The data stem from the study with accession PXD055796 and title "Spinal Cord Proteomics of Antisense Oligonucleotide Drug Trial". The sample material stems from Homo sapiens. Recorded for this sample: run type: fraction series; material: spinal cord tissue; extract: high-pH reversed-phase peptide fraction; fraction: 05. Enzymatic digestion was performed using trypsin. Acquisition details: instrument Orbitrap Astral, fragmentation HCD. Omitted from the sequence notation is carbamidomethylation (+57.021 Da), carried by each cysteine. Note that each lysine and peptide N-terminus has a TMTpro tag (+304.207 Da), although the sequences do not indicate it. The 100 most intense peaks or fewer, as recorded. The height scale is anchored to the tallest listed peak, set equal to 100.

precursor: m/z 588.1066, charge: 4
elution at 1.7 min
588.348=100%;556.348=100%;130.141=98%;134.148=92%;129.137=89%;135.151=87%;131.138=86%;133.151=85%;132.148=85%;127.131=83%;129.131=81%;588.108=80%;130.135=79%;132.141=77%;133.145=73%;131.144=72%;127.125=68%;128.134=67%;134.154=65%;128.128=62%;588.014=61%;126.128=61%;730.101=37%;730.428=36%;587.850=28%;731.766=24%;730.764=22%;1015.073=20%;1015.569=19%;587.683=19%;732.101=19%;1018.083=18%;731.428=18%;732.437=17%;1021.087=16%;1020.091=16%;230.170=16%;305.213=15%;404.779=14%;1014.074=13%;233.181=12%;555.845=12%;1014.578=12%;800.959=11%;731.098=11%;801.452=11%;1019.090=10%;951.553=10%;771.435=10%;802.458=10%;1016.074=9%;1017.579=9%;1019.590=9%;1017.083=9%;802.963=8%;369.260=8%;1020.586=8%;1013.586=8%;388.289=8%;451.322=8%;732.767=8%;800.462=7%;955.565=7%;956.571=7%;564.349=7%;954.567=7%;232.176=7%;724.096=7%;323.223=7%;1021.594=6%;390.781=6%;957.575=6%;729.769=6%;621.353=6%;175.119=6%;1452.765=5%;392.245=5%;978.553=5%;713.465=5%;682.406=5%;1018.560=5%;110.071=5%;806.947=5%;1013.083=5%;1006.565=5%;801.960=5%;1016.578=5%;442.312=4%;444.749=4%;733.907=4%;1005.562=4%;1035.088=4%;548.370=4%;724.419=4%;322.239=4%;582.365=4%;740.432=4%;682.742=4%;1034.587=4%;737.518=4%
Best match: KAPTTDEDKK
Match confidence: very likely
Other contenders: -
PTMs: only the fixed ones
Molecular formula: C79[13C]28H181N17[15N]8O31
Calculated monoisotopic mass: 2348.4058 Da
Bond coverage: 5 of 9
Neutral mass: 2348.397 Da
Order not shown by the fragments: P3-D6, E7-D8
Peak annotations:
130.141	reporter
134.148	reporter
129.137	reporter
135.151	reporter
131.138	reporter
133.151	reporter
132.148	reporter
127.131	reporter
129.131	reporter
588.108	precursor++++
130.135	reporter
132.141	reporter
133.145	reporter
131.144	reporter
127.125	reporter
128.134	reporter
134.154	reporter
128.128	reporter
126.128	reporter
305.213	cleaved tag
404.779	b2++
555.845	y4-NH3++
771.435	y8++
369.260	b1++
451.322	y1
564.349	y4++
806.947	y9++
442.312	y2++
733.907	b8++
737.518	b1